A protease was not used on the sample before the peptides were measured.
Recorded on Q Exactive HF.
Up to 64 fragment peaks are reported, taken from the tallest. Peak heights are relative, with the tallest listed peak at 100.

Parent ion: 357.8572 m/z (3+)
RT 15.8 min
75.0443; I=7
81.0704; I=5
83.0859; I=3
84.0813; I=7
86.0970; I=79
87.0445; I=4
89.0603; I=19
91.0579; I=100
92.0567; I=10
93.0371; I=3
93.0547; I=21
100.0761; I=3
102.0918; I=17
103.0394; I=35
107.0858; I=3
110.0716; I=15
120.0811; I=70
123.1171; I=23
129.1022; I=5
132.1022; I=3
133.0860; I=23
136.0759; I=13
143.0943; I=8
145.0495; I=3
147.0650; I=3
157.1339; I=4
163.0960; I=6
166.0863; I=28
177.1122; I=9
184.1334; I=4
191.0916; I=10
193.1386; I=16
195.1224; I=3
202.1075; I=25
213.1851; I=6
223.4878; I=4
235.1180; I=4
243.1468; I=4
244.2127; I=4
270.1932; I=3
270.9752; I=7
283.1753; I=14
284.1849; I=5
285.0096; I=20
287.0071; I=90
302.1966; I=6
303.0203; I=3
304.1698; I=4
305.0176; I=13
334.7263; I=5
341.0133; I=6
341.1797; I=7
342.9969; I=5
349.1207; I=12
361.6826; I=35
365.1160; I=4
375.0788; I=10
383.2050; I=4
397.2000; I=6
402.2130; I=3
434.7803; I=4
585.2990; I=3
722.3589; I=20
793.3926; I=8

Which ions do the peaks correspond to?
y1 = 166.0863 | b5^2+ = 304.1698 | b6 = 722.3589 | b6^2+ = 361.6826 | b7 = 793.3926 | b7^2+ = 397.2000 | b3-H2O^2+ = 195.1224 | imm(L/I) = 86.0970 | imm(H) = 110.0716 | imm(F) = 120.0811

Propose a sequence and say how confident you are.
HLRAEDALF
Confidence: 0.90

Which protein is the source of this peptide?
Gamma-aminobutyric acid receptor-associated protein (GABARAP, O95166), residues 69 to 77.

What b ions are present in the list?
b5, b6 and b7.

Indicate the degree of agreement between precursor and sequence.
The computed m/z is 357.8576; the error is therefore -1.0 ppm.